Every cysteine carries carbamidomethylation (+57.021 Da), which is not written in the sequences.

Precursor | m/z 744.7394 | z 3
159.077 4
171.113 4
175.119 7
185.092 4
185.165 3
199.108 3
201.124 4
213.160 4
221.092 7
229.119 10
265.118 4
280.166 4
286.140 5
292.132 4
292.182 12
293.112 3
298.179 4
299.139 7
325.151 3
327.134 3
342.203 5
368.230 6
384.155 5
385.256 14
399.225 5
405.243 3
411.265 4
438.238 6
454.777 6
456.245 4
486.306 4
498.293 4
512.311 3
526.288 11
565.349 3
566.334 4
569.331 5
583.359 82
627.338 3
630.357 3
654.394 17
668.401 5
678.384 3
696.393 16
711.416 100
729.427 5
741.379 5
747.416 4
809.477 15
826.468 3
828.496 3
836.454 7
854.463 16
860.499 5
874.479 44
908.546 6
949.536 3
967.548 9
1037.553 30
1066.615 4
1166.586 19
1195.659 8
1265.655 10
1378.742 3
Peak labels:
m/z 175.12: y1+
m/z 385.26: y3+
m/z 486.31: y4+
m/z 583.36: y5+
m/z 292.18: y5++
m/z 654.39: y6+
m/z 711.42: y7+
m/z 874.48: y8+
m/z 1037.55: y9+
m/z 1166.59: y10+
m/z 1265.66: y11+
m/z 1378.74: y12+
m/z 159.08: b2+
m/z 456.25: b5+
m/z 569.33: b6+
m/z 741.38: b8+
m/z 854.46: b9+
m/z 967.55: b10+
m/z 1066.62: b11+
m/z 1195.66: b12+
m/z 368.23: y3-NH3+
m/z 565.35: y5-H2O+
m/z 566.33: y5-NH3+
m/z 325.15: b4-H2O+
m/z 438.24: b5-H2O+
m/z 836.45: b9-H2O+
m/z 949.54: b10-H2O+
m/z 826.47: a9+
m/z 171.11: internal GI
m/z 185.09: internal SP
m/z 185.17: internal IV-CO
m/z 199.11: internal PT
m/z 201.12: internal SL
m/z 213.16: internal IV
m/z 221.09: internal YG
m/z 229.12: internal LD
m/z 265.12: internal EY-CO
m/z 280.17: internal PSL-H2O
m/z 286.14: internal LDG
m/z 292.13: internal YGA
m/z 293.11: internal EY
m/z 298.18: internal PSL
m/z 299.14: internal YY-CO
m/z 327.13: internal YY
m/z 342.20: internal LLD
m/z 384.16: internal YYG
m/z 399.23: internal LLDG
m/z 411.27: internal PSLL
m/z 526.29: internal PSLLD
Possible peptides:
1) ASPSLLDGIIVEYYGAPTPLR (almost certain)
Modifications: none | Precursor mass error: +5.6 ppm | Intensity explained: 86% | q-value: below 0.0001 | Species: Photorhabdus laumondii | Residues whose order the peaks leave open: A1-S2, P3-L5, D7-G8, P19-L20

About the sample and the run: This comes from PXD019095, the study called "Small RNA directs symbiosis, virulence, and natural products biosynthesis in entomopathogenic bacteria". Taxon: Photorhabdus laumondii. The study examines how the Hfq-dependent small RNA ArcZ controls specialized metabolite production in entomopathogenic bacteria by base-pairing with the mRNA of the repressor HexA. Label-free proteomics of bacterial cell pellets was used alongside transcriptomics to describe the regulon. Digestion was done with trypsin. Source instrument: Q Exactive.